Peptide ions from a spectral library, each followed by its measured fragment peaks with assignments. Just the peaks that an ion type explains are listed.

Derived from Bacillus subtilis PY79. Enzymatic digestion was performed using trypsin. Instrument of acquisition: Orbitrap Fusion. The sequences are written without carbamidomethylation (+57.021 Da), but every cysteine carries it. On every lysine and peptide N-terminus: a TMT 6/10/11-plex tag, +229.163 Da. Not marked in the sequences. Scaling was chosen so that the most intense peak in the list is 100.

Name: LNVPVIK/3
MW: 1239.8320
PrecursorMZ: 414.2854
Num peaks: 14
169.134 6 internal VP-28
197.129 2 internal VP
230.171 76 tag ion
315.260 54 a1
343.255 100 b1
376.277 20 y1
429.304 5 a2
457.299 39 b2
489.361 25 y2
528.373 14 a3
556.368 26 b3
588.430 8 y3
653.424 1 b4
685.483 4 y4
Chance of being right: 99%

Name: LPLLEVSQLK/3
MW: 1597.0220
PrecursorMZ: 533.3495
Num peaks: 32
101.071 2 imm(Q)
102.055 6 imm(E)
187.108 2 internal VS
211.145 2 internal PL
216.099 7 internal SQ
230.171 18 tag ion
243.135 4 internal LE
315.261 7 a1
324.229 2 internal PLL
343.256 35 b1
376.277 58 y1
440.309 6 b2
453.273 3 internal PLLE
489.362 51 y2
525.398 7 a3
553.393 63 b3
599.409 8 y3-18
600.395 14 y3-17
617.421 18 y3
638.483 7 a4
666.478 56 b4
686.442 2 y4-18
687.428 8 y4-17
704.453 36 y4
767.526 10 a5
795.521 100 b5
803.522 6 y5
866.595 2 a6
894.589 7 b6
932.563 2 y6
963.611 5 b7-18
981.623 3 b7
Chance of being right: 99%

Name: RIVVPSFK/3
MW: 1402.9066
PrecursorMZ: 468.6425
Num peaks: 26
120.081 16 imm(F)
157.098 6 internal PS-28
185.093 5 internal PS
230.171 64 tag ion
376.277 46 y1
386.273 33 b1
471.363 23 a2
482.331 33 b2-17
499.358 16 b2
523.346 40 y2
570.431 58 a3
581.400 37 b3-17
592.369 4 y3-18
598.427 49 b3
610.379 57 y3
669.500 100 a4
680.468 16 b4-17
689.422 5 y4-18
697.495 30 b4
707.432 78 y4
766.553 4 a5
794.548 9 b5
806.500 4 y5
853.586 12 a6
864.562 4 b6-17
881.580 25 b6
Chance of being right: 99%